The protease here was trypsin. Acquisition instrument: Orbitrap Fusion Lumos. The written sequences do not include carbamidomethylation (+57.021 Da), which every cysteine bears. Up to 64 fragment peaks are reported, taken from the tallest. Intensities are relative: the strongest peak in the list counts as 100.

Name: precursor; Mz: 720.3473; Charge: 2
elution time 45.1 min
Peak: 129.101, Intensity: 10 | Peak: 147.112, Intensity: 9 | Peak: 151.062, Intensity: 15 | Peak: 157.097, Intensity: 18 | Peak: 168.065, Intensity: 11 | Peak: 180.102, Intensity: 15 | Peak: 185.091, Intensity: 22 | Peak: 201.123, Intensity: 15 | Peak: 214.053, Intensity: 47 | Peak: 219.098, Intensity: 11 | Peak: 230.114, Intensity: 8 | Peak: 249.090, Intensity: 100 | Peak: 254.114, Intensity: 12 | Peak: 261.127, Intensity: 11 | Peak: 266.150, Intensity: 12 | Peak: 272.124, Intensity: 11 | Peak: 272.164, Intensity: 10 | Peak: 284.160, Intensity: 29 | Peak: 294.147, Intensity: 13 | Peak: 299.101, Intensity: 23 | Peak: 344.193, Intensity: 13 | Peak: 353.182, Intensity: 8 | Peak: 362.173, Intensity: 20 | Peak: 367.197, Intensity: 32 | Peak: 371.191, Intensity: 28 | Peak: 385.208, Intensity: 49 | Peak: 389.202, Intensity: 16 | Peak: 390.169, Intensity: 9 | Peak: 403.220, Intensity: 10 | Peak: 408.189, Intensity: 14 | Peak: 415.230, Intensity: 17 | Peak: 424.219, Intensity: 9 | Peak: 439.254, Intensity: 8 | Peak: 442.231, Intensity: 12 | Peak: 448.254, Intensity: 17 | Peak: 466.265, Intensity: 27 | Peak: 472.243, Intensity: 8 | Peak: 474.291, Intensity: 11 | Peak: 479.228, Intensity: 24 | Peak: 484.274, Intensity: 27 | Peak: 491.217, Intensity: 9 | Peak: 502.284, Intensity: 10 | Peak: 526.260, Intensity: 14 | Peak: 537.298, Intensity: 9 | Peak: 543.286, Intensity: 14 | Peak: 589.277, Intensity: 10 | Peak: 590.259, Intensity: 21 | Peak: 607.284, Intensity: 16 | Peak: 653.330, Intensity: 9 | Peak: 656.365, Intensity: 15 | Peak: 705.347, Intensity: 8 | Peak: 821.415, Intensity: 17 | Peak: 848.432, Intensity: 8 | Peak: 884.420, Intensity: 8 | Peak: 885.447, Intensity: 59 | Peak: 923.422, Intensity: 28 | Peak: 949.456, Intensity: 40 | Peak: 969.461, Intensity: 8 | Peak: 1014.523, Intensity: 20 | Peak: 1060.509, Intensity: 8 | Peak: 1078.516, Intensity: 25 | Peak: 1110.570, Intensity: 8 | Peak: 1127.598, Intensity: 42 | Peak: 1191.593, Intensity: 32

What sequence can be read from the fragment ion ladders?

The precursor appears at m/z 720.3473 with charge 2+; its neutral mass is 1438.680 Da.

y fragments, read from the C-terminus, starting with one water and one proton (19.018):
y1 147.112: +128.094 = K
y2 294.147: +147.035 = M(+15.99)
y3 408.189: +114.042 = N
y4 479.228: +71.039 = A
y5 607.284: +128.056 = Q
y7 848.432: +241.148 = a mass that would fit L/I + Q
y9 1078.516: +230.084 = a mass that would fit E + T
y10 1191.593: +113.077 = L/I
Remainder from the last y ion to MH+: 248.09 = a mass that would fit M(+15.99) + T

In the b series, reading runs from the N-terminus and begins at a proton (1.007):
b2 249.090: +248.083 = a mass that would fit M(+15.99) + T
b3 362.173: +113.083 = L/I
b4 491.217: +129.044 = E

b 491.217 plus y 848.432 differs from the neutral mass plus two protons by 101.05 = T

These singly charged ions give only part of the sequence: [248.083]LET[241.148]QANM[+15.9949]K. Mass does not tell L from I, so L stands for either.

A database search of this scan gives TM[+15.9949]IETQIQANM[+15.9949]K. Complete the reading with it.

- TM[+15.9949]: calculated 248.083, observed 248.083
- QI: calculated 241.143, observed 241.148
Whole peptide: calculated 1438.680 Da, measured 1438.680.

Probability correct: 0.99
Identified fragments: y1-H2O (129.101), y1 (147.112), b2-CH4SO (185.091), b2 (249.090), y2 (294.147), y3-CH4SO (344.193), b3 (362.173), internal-M[+15.9949]IE (390.169), y3 (408.189), y4-CH4SO (415.230), y4 (479.228), b4 (491.217), y5-CH4SO (543.286), y5-NH3 (590.259), y5 (607.284), y7 (848.432), y9-CH4SO (1014.523), y9-H2O (1060.509), y9 (1078.516), y10-CH4SO (1127.598), y10 (1191.593)